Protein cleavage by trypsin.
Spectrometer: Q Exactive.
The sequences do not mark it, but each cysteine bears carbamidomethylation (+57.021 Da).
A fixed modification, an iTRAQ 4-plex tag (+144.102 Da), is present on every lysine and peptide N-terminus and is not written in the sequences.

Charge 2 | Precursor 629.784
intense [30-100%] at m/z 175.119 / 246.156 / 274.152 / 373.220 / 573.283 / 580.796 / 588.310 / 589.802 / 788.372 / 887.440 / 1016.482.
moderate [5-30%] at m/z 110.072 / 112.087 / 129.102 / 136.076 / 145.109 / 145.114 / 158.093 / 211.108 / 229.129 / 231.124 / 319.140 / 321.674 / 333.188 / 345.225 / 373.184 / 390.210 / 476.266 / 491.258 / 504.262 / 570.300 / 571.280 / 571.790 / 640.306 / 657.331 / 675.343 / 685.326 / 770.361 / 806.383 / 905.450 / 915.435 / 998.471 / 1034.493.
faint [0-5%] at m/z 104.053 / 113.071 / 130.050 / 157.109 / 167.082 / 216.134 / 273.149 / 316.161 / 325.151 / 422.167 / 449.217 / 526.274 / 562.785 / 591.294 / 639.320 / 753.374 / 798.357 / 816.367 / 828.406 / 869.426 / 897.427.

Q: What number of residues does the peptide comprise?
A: Residues: 10.

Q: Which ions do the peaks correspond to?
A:
| m/z | ion |
|---|---|
| 175.12 | y1 |
| 246.16 | y2 |
| 333.19 | y3 |
| 390.21 | y4 |
| 491.26 | y5 |
| 588.31 | y6 |
| 274.15 | b1 |
| 373.22 | b2 |
| 504.26 | b3 |
| 157.11 | y1-H2O |
| 158.09 | y1-NH3 |
| 229.13 | y2-NH3 |
| 316.16 | y3-NH3 |
| 373.18 | y4-NH3 |
| 570.30 | y6-H2O |
| 571.28 | y6-NH3 |
| 657.33 | y7-H3PO4 |
| 788.37 | y8-H3PO4 |
| 887.44 | y9-H3PO4 |
| 573.28 | b4-H3PO4 |
| 828.41 | b7-H3PO4 |
| 915.44 | b8-H3PO4 |
| 345.23 | a2 |
| 476.27 | a3 |
| 580.80 | precursor-H3PO4^2 |
| 104.05 | imm. M |
| 112.09 | imm. R-NH3 |
| 145.11 | tag ion |

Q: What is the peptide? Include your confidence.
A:
1. EVMS[Phospho]PTGSAR (very strong)

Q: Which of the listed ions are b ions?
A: b1, b2 and b3.

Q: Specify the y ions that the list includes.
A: y1, y2, y3, y4, y5 and y6.

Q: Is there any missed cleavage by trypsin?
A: No missed sites.